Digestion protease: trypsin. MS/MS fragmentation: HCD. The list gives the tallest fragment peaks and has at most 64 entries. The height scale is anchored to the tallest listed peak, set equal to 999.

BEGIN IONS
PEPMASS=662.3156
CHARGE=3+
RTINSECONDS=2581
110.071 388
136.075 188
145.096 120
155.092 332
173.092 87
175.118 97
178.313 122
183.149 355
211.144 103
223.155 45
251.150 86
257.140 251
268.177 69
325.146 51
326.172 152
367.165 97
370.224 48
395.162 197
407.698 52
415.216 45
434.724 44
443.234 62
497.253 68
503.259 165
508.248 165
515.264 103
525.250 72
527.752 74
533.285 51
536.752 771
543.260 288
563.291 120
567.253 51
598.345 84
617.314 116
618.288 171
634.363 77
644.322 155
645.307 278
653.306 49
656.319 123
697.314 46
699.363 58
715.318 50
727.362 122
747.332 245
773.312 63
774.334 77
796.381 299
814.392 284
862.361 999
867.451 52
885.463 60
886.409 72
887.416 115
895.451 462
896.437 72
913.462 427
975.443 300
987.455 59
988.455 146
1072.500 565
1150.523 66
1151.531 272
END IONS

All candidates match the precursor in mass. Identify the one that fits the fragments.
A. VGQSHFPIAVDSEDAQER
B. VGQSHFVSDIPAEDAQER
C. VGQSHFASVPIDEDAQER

C, sequence VGQSHFASVPIDEDAQER. b and y ions matched to peaks: 5 for A, 5 for B and 13 for C.

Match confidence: secure
Peak labels:
ion	m/z
imm H	110.071
y1	175.118
PI-CO internal	183.149
PI internal	211.144
PID internal	326.172
b8²⁺	407.698
b10-NH3²⁺	497.253
y4	503.259
y9-H2O²⁺	527.752
y9²⁺	536.752
y5	618.288
b6	656.319
a7	699.363
b7	727.362
y6	747.332
b8-H2O	796.381
b8	814.392
y7	862.361
a9	885.463
b9-H2O	895.451
b9-NH3	896.437
b9	913.462
y8	975.443
y9	1072.500